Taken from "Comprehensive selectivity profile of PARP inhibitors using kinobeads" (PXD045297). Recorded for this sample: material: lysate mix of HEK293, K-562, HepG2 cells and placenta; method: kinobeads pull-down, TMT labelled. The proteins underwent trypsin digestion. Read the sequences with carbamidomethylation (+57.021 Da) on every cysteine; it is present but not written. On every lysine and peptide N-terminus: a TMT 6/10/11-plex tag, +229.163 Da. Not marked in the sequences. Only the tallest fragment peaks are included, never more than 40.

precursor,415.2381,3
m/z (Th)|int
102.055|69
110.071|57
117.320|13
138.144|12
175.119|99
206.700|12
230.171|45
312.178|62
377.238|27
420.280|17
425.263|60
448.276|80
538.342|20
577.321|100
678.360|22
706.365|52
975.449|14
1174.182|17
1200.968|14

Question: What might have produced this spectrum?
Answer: FAEELIHR
Probability: 99%

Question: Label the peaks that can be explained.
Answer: y1+ = 175.119, y2+ = 312.178, y3+ = 425.263, y4+ = 538.342, b1+ = 377.238, b2+ = 448.276, b3+ = 577.321, b4+ = 706.365, a2+ = 420.280, imm. E = 102.055, imm. H = 110.071, whole tag = 230.171